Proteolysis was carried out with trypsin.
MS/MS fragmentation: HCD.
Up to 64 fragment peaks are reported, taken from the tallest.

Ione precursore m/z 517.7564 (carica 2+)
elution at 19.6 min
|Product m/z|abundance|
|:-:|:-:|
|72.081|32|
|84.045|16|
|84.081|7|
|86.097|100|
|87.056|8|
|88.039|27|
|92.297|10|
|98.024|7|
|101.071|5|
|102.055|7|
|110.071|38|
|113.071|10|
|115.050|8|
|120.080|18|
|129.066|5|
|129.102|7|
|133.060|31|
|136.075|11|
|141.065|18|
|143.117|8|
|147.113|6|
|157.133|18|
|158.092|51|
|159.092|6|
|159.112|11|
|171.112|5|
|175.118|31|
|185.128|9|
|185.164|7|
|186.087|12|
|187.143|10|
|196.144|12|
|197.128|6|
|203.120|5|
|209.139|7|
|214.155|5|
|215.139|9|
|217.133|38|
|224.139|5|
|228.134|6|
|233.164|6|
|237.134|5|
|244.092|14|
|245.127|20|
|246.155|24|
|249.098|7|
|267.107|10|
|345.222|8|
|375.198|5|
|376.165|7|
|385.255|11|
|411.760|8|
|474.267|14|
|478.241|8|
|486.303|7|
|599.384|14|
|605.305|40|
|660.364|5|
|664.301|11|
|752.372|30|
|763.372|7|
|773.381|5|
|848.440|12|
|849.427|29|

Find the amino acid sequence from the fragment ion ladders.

For precursor m/z 517.7564 and charge 2+: neutral mass 1033.498 Da.

Take water plus a proton (19.018) as the start and read the y series from the C-terminus:
y1 175.118: +156.100 = R
y2 246.155: +71.037 = A
y3 375.198: +129.043 = E
y4 474.267: +99.069 = V
y5 605.305: +131.038 = M
y6 752.372: +147.067 = F
y7 849.427: +97.055 = P
Between the last y ion and the whole peptide (MH+): 185.08 = a gap that could be A + N, or G + Q

From these steps alone: [gap 185.08]PFMVEAR.

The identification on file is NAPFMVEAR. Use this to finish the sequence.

185.08 = NA (calculated 185.080)
The whole peptide comes to 1033.502 Da, against 1033.498 measured.

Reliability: very strong
Labelled peaks:
a2	158.09
y5	605.31
imm V	72.08
y1	175.12
y6	752.37
y7	849.43
y2	246.16
imm F	120.08
imm E-H2O	84.05
y4	474.27
b2	186.09
a1	87.06
imm E	102.06
int. PFM	376.17
y3	375.20